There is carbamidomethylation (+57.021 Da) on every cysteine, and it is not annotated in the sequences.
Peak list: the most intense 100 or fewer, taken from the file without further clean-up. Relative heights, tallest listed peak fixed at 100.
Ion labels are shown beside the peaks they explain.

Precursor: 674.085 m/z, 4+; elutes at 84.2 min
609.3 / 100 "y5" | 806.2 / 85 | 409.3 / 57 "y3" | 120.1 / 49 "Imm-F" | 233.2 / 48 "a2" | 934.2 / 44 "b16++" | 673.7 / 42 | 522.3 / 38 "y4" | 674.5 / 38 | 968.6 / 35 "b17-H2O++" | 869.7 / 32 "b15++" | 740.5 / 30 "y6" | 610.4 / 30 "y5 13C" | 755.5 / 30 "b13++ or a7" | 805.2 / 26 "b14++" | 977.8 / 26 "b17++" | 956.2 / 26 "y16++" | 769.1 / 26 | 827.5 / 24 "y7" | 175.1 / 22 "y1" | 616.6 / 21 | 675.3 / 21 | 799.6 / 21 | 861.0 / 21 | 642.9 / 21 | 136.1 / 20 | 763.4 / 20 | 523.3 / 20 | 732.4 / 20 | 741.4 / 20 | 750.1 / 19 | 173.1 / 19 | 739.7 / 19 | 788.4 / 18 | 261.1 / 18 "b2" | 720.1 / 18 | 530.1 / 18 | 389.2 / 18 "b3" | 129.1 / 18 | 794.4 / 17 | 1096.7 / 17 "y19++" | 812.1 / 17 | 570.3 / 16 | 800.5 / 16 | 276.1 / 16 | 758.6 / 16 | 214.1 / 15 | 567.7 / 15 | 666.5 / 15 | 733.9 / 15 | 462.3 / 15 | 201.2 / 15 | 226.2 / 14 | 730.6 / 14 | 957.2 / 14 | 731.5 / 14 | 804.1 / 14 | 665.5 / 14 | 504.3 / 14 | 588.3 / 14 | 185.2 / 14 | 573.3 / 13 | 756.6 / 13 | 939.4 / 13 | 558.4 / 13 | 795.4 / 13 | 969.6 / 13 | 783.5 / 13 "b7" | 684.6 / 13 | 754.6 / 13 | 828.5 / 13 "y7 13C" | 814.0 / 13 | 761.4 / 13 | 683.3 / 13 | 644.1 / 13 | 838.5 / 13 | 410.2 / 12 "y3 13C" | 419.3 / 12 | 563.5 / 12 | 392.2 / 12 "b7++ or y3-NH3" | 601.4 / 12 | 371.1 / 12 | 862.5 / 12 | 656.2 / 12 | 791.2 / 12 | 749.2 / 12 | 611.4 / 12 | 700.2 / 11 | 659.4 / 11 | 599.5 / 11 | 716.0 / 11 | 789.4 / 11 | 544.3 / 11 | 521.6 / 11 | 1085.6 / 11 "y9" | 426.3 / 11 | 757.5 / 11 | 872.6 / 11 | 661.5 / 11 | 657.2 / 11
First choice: LFQISGHVDRPCVVEESMSISFR
Match confidence: confident
Mods: only the fixed ones
Monoisotopic mass: 2692.3101 Da
Backbone bonds with an ion: 12 of 22
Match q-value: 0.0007
Neutral mass: 2692.311 Da

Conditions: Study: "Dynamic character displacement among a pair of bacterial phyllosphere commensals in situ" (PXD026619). The study covers Rhizobium sp. Leaf68 and Sphingomonas sp. Leaf257. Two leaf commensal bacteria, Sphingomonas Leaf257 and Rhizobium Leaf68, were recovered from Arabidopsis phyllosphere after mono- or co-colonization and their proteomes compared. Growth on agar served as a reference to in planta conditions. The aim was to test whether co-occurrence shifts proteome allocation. Proteins were proteolysed with trypsin. MS2 spectra: HCD, acquired on Orbitrap Fusion. Fragments were measured at unit resolution, so match them within 0.5 m/z.